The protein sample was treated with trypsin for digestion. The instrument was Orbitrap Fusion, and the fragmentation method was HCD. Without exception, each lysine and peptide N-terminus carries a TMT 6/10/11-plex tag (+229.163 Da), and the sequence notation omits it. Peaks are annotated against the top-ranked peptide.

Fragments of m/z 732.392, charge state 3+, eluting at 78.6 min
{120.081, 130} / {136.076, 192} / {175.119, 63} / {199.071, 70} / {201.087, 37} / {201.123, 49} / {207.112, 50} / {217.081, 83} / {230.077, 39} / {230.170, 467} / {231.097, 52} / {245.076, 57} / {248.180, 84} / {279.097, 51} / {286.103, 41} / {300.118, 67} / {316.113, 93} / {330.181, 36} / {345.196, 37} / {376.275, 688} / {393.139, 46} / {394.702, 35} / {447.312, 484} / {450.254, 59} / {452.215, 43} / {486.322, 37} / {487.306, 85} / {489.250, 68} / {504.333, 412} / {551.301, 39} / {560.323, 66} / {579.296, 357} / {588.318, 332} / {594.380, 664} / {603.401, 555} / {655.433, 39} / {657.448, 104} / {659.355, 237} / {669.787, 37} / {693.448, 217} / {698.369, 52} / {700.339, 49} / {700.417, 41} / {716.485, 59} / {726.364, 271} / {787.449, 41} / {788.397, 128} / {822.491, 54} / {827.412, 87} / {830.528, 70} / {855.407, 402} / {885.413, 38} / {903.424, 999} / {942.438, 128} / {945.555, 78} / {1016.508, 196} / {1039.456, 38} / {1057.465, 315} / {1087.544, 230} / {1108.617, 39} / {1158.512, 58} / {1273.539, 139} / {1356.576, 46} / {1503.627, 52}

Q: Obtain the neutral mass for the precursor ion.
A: In daltons, 2194.154, from (m/z − 1.00728) × 3.

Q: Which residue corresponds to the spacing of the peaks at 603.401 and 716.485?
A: The residue mass of leucine or isoleucine (L/I) is 113.084, which matches the gap of 113.084.

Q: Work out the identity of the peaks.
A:
- 376.275: y_1 +K
- 504.333: y_2 +Q
- 603.401: y_3 +V
- 716.485: y_4 +I
- 830.528: y_5 +N
- 945.555: y_6 +D
- 1108.617: y_7 +Y
- 345.196: b_1 +D
- 489.250: b_3 +SG
- 588.318: b_4 +V
- 659.355: b_5 +A
- 788.397: b_6 +E
- 903.424: b_7 +D
- 1016.508: b_8 +I
- 1087.544: b_9 +A
- 486.322: y_2-H2O
- 487.306: y_2-NH3
- 885.413: b_7-H2O
- 560.323: a_4
- 201.087: int(AE)
- 217.081: int(ED-CO)
- 230.077: int(DN)
- 245.076: int(ED)
- 279.097: int(YD)
- 316.113: int(AED)
- 393.139: int(YDN)
- 136.076: Imm-Y
- 230.170: tag ion

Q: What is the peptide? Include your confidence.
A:
1. DSGVAEDIAYDNIVQK (prob. 99%)

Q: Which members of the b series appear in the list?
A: b1, b3, b4, b5, b6, b7, b8 and b9.

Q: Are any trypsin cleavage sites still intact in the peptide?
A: Zero.

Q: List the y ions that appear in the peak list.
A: y1, y2, y3, y4, y5, y6 and y7.